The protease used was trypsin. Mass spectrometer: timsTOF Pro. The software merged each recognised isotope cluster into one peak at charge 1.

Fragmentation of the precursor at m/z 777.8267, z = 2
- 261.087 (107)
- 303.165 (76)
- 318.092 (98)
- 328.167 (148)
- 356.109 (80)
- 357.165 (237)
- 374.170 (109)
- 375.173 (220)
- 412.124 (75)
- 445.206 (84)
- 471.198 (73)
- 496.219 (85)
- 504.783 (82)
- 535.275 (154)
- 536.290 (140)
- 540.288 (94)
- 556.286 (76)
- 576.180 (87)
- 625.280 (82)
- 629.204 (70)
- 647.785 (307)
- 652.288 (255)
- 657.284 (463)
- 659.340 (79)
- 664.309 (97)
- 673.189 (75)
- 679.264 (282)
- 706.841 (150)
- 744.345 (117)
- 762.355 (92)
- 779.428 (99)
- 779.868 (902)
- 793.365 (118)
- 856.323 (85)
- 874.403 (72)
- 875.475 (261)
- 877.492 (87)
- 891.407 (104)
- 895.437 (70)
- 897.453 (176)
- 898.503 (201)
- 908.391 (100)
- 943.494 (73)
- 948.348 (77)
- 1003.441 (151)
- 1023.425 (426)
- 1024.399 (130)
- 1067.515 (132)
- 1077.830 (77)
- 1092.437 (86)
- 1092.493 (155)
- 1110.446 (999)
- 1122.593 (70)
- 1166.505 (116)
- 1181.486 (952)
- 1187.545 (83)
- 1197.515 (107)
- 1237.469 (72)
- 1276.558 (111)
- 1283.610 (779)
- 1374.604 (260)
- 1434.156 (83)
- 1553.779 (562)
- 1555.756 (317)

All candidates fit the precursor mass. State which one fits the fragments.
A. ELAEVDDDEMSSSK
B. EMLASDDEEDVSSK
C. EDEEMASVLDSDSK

Candidate B.

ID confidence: 99%
Annotated peaks:
m/z 1110.45: y10
m/z 1181.49: y11
m/z 1023.43: y9
m/z 647.79: y12(2+)
m/z 535.28: y5
m/z 793.37: y7
m/z 1276.56: y12-18
m/z 374.17: b3
m/z 261.09: b2
m/z 908.39: y8
m/z 318.09: internal SDD
m/z 664.31: y6
m/z 1092.44: y10-18
m/z 445.21: b4
m/z 303.17: y3-18